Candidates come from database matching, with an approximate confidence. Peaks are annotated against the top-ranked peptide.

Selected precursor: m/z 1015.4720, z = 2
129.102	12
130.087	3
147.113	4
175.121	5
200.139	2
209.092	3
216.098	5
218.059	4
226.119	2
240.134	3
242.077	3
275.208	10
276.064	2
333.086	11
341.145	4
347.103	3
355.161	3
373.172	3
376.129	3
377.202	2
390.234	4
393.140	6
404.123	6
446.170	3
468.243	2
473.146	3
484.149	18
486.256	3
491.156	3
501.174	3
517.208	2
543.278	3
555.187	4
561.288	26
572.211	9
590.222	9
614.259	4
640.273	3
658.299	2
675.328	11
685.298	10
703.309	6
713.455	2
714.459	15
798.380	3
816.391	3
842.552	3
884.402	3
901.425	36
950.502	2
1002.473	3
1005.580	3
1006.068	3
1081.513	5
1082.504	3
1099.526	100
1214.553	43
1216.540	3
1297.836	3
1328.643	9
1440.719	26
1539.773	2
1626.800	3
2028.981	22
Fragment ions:
ion	m/z
y1-H2O+	129.102
y1-NH3+	130.087
y1+	147.113
b2+	218.059
internal-C[Carbamidomethyl]D	276.064
b3+	333.086
internal-PEN	341.145
internal-C[Carbamidomethyl]DA	347.103
internal-DASV	373.172
a4+	376.129
y3+	377.202
b4+	404.123
b5-H2O+	473.146
b5+	491.156
y5-H2O+	543.278
y5+	561.288
b6-H2O+	572.211
b6+	590.222
y6-NH3+	658.299
y6+	675.328
b7-H2O+	685.298
b7+	703.309
b8-H2O+	798.380
b8+	816.391
y8-NH3+	884.402
y8+	901.425
y9+	1002.473
y10-H2O+	1081.513
y10-NH3+	1082.504
y10+	1099.526
y11+	1214.553
y13+	1440.719
Proposed sequence: GC[Carbamidomethyl]DASVLLDPTPENPSTEK
Certainty: 99%
Next best: nothing close
Modified residues: carbamidomethylation on C2; Calculated monoisotopic mass: 2028.9310 Da; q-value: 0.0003; Source protein: Peroxidase (LOC100844881, I1HMS9); Residues: 73-91; Taxon: Brachypodium distachyon; Order not fixed by the main ion series: G1-C2, P12-E13, P15-S16, T17-E18

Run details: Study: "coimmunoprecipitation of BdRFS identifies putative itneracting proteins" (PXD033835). Organism of origin: Brachypodium distachyon. Sample details: material: leaf; health: healthy; extract: co-immunoprecipitation eluate, in-gel trypsin digest. The protease used was trypsin. Acquired on Q Exactive HF. The peak lists were processed by MaxQuant, which moves fragments of known charge to their 1+ m/z.